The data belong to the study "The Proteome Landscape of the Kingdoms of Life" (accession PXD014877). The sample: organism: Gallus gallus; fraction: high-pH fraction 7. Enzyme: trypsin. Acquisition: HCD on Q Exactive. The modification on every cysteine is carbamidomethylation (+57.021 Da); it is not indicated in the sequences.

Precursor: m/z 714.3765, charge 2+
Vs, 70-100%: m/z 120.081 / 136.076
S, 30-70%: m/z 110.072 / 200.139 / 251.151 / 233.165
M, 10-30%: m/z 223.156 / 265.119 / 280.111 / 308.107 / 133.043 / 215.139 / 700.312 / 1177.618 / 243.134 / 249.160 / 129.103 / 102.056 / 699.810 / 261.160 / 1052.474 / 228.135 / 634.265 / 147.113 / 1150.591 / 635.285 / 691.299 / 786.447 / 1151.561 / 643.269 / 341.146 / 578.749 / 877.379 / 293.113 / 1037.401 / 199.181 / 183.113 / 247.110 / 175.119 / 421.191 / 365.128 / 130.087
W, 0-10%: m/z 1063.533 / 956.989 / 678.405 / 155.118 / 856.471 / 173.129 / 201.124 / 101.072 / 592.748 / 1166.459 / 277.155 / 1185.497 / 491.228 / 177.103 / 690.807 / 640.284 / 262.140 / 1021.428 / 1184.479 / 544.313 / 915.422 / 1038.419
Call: HLAFIDQLIDDK
Certainty: 0.90
Formula: C65H102N16O20; Mass error: -5.0 ppm; Explained intensity: 28%; Backbone bonds with an ion: 3 of 11; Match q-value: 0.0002; Source protein: Centrosomal protein 131 (CEP131, A0A8V1ADG7); Position in protein: 625-636; Precursor neutral mass: 1426.738 Da; Order not fixed by the main ion series: H1-L2, A3-D10
Peak assignments: 120.081 immonium F; 110.072 immonium H; 251.151 b2; 223.156 a2; 1177.618 y10; 129.103 y1-H2O; 147.113 y1; 130.087 y1-NH3; 101.072 immonium Q; 262.140 y2